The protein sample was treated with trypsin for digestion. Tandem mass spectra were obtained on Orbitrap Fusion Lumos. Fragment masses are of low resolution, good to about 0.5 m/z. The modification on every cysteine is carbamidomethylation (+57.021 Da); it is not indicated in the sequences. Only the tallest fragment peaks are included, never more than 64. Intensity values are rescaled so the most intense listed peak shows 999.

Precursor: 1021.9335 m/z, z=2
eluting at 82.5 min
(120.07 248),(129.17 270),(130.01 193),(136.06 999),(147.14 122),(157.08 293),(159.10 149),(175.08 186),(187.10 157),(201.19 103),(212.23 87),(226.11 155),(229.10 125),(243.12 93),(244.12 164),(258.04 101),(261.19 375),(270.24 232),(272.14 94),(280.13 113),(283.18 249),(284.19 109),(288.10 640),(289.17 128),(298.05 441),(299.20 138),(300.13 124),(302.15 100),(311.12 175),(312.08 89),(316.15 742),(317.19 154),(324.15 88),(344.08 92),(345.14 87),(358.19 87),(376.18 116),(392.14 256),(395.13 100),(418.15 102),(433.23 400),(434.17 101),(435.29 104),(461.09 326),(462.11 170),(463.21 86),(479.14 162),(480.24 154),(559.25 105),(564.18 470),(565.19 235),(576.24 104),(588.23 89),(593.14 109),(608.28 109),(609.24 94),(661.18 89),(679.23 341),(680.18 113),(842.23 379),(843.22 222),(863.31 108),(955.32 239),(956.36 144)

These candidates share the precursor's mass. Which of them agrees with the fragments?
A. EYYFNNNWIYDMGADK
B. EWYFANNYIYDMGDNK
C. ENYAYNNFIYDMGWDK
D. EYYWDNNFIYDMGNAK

B fits best. b and y ions matched: 1 for A, 11 for B, 3 for C and 1 for D.

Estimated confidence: 99%
Peaks accounted for:
120.07 → imm(F)
136.06 → imm(Y)
147.14 → y1
159.10 → imm(W)
243.12 → y2-H2O
244.12 → y2-NH3
261.19 → y2
288.10 → a2
298.05 → b2-H2O
316.15 → b2
376.18 → y3
433.23 → y4
434.17 → y4 13C
461.09 → b3-H2O
479.14 → b3
564.18 → y5
565.19 → y5 13C
608.28 → b4-H2O
661.18 → y6-H2O
679.23 → y6
680.18 → y6 13C
842.23 → y7
843.22 → y7 13C
955.32 → y8
956.36 → y8 13C